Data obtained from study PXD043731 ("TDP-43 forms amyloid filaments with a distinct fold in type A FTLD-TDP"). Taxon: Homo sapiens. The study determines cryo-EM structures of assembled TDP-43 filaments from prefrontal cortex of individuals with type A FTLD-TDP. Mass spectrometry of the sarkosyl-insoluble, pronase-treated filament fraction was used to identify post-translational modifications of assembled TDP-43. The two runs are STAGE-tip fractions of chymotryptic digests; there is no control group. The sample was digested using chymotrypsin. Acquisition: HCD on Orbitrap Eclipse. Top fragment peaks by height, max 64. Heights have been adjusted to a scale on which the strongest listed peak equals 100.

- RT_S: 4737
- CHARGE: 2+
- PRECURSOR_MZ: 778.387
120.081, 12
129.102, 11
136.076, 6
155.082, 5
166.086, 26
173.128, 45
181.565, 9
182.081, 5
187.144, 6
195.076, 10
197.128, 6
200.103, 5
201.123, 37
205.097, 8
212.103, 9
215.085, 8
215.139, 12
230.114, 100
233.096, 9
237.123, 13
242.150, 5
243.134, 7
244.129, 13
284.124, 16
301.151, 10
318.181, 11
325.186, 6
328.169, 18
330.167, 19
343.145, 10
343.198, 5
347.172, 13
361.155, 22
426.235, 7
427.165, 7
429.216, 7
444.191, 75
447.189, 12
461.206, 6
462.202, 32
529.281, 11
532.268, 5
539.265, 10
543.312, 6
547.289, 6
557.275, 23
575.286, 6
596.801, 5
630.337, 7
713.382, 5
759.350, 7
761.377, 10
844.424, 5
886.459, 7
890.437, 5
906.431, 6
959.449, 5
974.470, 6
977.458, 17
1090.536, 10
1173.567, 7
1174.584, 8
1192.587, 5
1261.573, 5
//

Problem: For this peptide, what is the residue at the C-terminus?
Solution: F = phenylalanine.

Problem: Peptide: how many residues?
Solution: 14 residues long.

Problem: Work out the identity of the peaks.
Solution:
m/z 173.128: a2
m/z 201.123: b2
m/z 166.086: y1
m/z 330.167: b3
m/z 977.458: b9
m/z 347.172: y3-H2O
m/z 237.123: y2
m/z 120.081: imm. F
m/z 301.151: internal TQA
m/z 761.377: y7-H2O
m/z 1090.536: b10
m/z 325.186: internal LTQ-H2O
m/z 461.206: b4
m/z 906.431: b8
m/z 343.198: internal LTQ
m/z 959.449: b9-H2O

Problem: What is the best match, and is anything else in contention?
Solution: SLEMSKTEALTQAF (99%)